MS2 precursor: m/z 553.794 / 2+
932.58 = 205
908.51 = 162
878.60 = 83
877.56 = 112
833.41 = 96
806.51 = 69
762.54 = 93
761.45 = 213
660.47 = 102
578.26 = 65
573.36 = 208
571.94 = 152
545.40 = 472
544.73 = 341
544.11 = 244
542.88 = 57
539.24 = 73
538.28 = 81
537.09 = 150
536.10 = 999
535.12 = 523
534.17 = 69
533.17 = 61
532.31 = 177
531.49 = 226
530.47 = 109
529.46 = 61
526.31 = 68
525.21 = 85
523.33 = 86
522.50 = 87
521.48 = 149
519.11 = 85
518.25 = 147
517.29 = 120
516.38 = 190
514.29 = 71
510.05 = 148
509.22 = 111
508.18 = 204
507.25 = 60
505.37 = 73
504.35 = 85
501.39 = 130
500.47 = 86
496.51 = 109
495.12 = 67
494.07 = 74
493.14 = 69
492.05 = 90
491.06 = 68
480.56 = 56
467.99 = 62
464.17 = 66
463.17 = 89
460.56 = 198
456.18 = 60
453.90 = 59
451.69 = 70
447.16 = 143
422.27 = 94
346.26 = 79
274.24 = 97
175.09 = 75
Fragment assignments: y1 175.09, y2 274.24, b3 346.26, b4 447.16, y9 2+ 504.35, y4 516.38, b5 534.17, precursor-H2O 2+ 544.73, y5 573.36, y6 660.47, y7 761.45, y7 M+1 762.54, b8 833.41, b9 932.58
Ranked matches:
- (+27.99)-AFVTSGELVR, probability 85%
Calculated monoisotopic mass: 1105.5768 Da; Intensity explained: 23%; Backbone bonds with an ion: 7 of 9; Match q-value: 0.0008; Order taken from the database: F2-V3, E7-L8

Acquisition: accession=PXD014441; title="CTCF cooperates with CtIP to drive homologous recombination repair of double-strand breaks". Derived from Homo sapiens. Sample details: strain: HEK293T; material: cells; genotype: transient expression of SFB-tagged CTCF; treatment: untreated; dose: 0 Gy; extract: SFB tandem affinity pull-down (streptavidin, S-protein), in-gel trypsin digest. enzyme=trypsin. The fragmentation method was CID, and the measurements were made on Orbitrap Fusion Lumos. Fragment tolerance: 0.5 m/z.